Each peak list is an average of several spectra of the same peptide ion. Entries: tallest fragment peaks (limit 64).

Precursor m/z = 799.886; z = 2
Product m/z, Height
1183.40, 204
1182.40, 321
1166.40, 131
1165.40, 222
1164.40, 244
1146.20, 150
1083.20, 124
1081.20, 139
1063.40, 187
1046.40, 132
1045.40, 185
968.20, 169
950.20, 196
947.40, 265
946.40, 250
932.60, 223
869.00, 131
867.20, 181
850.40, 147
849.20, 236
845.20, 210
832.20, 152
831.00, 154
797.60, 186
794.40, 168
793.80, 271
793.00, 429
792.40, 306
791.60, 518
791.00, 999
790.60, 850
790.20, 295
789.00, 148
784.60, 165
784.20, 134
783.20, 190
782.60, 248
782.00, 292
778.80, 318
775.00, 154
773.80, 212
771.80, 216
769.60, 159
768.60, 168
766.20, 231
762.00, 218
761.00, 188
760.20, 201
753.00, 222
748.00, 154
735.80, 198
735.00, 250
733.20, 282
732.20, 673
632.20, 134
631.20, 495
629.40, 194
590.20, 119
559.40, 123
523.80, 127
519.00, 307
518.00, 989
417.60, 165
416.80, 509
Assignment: SDEASYTITLTNQR (confidence 90%)
PTMs: none
Molecular formula: C66H107N19O27
Share of listed intensity explained: 38%
Labelled peaks: 791.00 -> precursor-H2O^2, 518.00 -> y4, 732.20 -> y6, 631.20 -> y5, 1182.40 -> b11, 519.00 -> y4 13C, 733.20 -> y6 13C, 946.40 -> y8, 1164.40 -> b11-H2O, 849.20 -> b8-H2O, 1165.40 -> b11-H2O 13C, 845.20 -> y7, 1183.40 -> b11 13C, 950.20 -> b9-H2O, 1063.40 -> b10-H2O, 867.20 -> b8, 968.20 -> b9, 632.20 -> y5 13C

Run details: Source species: Danio rerio. Precursor fragmentation: CID. Fragment tolerance: 0.5 m/z.